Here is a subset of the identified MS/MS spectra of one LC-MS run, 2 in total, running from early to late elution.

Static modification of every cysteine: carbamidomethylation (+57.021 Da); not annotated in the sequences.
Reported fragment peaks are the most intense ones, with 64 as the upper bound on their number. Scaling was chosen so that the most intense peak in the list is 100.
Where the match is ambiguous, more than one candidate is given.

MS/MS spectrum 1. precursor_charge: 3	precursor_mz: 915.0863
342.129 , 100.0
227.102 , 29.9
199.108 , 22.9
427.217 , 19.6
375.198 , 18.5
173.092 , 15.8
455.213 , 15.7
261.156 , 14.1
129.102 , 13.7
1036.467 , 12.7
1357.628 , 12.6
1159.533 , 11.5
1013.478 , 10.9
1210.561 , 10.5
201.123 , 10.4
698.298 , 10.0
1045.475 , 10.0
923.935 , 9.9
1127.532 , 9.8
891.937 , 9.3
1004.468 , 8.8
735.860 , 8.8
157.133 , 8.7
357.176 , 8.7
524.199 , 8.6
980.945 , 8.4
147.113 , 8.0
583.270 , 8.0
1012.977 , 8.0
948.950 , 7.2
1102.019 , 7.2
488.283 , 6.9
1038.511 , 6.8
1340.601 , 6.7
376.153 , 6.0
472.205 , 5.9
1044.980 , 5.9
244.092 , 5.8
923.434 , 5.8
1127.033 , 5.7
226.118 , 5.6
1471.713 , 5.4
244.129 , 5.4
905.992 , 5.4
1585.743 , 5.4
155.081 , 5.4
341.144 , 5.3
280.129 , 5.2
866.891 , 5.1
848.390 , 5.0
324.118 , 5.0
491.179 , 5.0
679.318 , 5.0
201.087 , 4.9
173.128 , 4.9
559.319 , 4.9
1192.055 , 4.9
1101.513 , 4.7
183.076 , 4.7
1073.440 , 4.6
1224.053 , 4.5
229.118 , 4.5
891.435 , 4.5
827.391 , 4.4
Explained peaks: {"129.102": "y1-H2O", "147.113": "y1", "173.092": "a2", "183.076": "b2-H2O", "201.087": "b2", "244.129": "y2-NH3", "261.156": "y2", "280.129": "b3-H2O", "324.118": "internal-PED-H2O", "342.129": "internal-PED", "357.176": "internal-DIQ", "375.198": "y3", "376.153": "internal-DLM[Oxidation]", "455.213": "internal-PEDI", "472.205": "internal-DIQD", "488.283": "y4", "491.179": "internal-DLM[Oxidation]D", "524.199": "b5-H2O", "559.319": "y5", "583.270": "internal-PEDIQ", "679.318": "y11++", "698.298": "internal-PEDIQD", "735.860": "y12++", "848.390": "y21+++", "866.891": "y14++", "891.435": "y15-CH4SO++", "891.937": "y15-CH4SO++ isotope", "923.434": "y15++", "923.935": "y15++ isotope", "948.950": "y16-CH4SO++", "980.945": "y16++", "1012.977": "y17-CH4SO++", "1013.478": "y17-CH4SO++ isotope", "1036.467": "y17-NH3++", "1038.511": "y8", "1044.980": "y17++", "1045.475": "y17++ isotope", "1101.513": "y18++", "1102.019": "y18++ isotope", "1210.561": "y10", "1340.601": "y11-NH3", "1357.628": "y11", "1585.743": "y13"}
ID: EAPEDIQDLM[Oxidation]DIFGDRYCALNNK
Assignment confidence: 99%

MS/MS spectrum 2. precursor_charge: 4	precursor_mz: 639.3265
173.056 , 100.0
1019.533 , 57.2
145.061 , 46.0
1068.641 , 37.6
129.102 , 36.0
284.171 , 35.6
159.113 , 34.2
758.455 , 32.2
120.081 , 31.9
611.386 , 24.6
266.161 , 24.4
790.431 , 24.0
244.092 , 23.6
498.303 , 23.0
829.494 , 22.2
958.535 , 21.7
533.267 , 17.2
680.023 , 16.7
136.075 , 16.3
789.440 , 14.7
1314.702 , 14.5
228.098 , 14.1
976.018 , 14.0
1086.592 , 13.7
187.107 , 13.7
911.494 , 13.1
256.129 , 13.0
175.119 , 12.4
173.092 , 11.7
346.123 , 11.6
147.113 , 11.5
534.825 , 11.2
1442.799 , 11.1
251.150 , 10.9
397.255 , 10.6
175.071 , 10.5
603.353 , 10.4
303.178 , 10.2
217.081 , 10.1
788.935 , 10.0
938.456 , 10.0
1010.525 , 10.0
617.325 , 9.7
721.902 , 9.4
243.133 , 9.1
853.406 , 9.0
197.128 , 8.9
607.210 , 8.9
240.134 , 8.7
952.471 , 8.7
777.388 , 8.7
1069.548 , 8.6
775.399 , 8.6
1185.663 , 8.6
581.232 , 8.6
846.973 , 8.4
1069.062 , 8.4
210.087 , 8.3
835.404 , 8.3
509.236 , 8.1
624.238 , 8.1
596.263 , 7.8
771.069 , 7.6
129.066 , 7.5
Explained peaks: {"120.081": "immonium F", "129.102": "y1-H2O", "145.061": "a1", "147.113": "y1", "159.113": "internal-SV-CO", "173.056": "b1", "175.071": "internal-SS", "187.107": "internal-SV", "217.081": "internal-SE", "243.133": "internal-EL", "244.092": "b2", "251.150": "internal-LH", "266.161": "y2-H2O", "284.171": "y2", "346.123": "internal-SEE", "397.255": "y3", "498.303": "y4", "509.236": "internal-EELH", "611.386": "y5", "680.023": "y17+++", "721.902": "y12++", "758.455": "y6", "771.069": "y20+++", "790.431": "y13++", "829.494": "y7", "846.973": "y14++", "911.494": "y15++", "958.535": "y8", "976.018": "y16++", "1010.525": "y17-H2O++", "1019.533": "y17++", "1069.062": "y18++", "1086.592": "y9", "1185.663": "y10", "1314.702": "y11", "1442.799": "y12"}
ID: [Carbamyl]-EASSVSEELHKEVQEAFLTLHK
Assignment confidence: 99%

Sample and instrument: The sample analysed here came from Homo sapiens. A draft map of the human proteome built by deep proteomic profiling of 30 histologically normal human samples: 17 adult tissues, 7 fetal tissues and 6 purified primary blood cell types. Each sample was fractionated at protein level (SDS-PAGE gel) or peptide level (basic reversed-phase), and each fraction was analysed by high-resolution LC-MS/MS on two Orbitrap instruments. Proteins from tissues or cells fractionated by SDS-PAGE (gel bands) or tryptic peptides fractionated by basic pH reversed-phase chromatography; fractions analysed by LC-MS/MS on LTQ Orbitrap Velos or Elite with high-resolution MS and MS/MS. Digest: trypsin. The spectra were recorded with HCD fragmentation.